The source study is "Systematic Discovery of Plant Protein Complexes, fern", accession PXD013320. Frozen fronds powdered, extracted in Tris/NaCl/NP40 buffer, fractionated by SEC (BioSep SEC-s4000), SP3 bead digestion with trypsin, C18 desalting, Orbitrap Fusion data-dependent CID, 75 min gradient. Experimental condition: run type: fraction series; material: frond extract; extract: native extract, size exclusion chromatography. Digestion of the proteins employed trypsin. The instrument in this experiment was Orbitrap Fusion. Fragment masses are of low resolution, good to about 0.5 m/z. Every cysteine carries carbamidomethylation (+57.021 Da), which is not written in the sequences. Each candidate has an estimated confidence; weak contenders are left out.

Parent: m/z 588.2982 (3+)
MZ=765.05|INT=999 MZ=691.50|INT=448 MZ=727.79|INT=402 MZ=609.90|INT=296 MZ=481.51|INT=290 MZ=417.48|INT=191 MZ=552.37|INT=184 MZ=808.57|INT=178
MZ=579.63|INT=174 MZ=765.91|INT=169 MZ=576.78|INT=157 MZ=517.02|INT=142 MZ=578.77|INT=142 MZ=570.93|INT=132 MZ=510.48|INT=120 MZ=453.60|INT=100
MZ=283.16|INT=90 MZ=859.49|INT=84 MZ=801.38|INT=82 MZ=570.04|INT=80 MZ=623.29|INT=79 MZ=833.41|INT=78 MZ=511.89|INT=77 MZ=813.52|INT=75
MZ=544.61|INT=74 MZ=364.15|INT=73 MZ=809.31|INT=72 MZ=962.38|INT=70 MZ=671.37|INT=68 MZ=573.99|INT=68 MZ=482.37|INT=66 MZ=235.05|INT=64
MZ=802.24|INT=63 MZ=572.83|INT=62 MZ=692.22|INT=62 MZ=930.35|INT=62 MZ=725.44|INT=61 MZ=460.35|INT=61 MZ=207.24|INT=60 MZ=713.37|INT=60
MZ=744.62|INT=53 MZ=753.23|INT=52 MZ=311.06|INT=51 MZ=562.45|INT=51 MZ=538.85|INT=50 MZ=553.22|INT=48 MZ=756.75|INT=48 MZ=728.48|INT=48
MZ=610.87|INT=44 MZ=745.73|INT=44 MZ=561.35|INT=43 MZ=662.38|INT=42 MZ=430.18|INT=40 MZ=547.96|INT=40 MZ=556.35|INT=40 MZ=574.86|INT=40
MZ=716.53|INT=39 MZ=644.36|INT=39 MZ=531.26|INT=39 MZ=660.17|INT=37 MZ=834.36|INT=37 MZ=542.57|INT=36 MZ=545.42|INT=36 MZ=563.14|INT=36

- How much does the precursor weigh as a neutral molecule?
  1761.873 Da. Working: subtract the proton mass 1.00728 from the m/z, then multiply by 3.

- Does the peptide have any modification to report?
  No modifications to list.

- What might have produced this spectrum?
  1) FSFYDAAKPIYTSPR, probability 99%

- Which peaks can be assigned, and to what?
  * 765.05 = y13++
* 691.50 = y12++
* 609.90 = y11++
* 481.51 = y8++
* 417.48 = y7++
* 552.37 = y10++
* 808.57 = y14++
* 517.02 = y9++
* 570.93 = b10++
* 510.48 = y13+++
* 623.29 = y5
* 833.41 = y7
* 364.15 = b3-H2O
* 235.05 = b2
* 930.35 = b8
* 460.35 = y4
* 660.17 = b5
* 834.36 = y7 iso1

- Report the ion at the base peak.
  Peak at m/z 765.05, assigned y13++: the last 13 residues (FYDAAKPIYTSPR), charge 2+.

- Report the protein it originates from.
  Glucose-1-phosphate adenylyltransferase (KP509_28G042900, A0A8T2RD98), residues 377 to 391.

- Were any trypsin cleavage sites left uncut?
  Missed cleavages: none.

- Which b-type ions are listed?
  b2, b5, b8 and b10.